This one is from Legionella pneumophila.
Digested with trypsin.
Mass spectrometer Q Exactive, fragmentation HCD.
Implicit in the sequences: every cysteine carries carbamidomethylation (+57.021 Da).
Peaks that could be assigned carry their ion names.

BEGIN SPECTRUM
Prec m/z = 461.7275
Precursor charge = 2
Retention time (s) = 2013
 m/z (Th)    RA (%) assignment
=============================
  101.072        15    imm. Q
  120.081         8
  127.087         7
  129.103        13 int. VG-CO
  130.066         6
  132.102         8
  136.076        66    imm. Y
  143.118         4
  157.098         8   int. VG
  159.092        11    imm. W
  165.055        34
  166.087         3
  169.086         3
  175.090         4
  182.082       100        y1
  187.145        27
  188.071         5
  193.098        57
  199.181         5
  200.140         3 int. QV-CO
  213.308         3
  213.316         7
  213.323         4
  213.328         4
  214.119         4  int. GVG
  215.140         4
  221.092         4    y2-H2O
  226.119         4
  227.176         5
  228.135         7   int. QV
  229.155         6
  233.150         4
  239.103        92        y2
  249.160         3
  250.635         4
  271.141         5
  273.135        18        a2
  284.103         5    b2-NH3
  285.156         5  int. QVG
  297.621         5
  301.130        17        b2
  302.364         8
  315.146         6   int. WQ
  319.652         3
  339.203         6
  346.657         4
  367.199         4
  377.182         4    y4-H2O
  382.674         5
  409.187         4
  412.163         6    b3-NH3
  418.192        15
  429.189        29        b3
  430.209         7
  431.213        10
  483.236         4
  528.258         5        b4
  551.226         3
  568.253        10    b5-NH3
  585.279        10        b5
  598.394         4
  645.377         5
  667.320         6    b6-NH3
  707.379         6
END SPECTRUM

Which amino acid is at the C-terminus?
Tyrosine (Y).

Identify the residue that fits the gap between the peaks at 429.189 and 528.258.
Delta = 99.069; match: valine (V) (residue mass 99.068).

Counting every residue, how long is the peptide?
The peptide has 8 residues.

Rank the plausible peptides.
NWQVGVGY
P(correct): 99%

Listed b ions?
b2, b3, b4 and b5.

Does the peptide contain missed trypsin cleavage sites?
Zero missed sites.

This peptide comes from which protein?
Outer membrane beta-barrel protein (O6C86_01970, A0AAP3HBY8), residues 213 to 220 (shared; other genes: 5).

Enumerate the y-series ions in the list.
y1 and y2.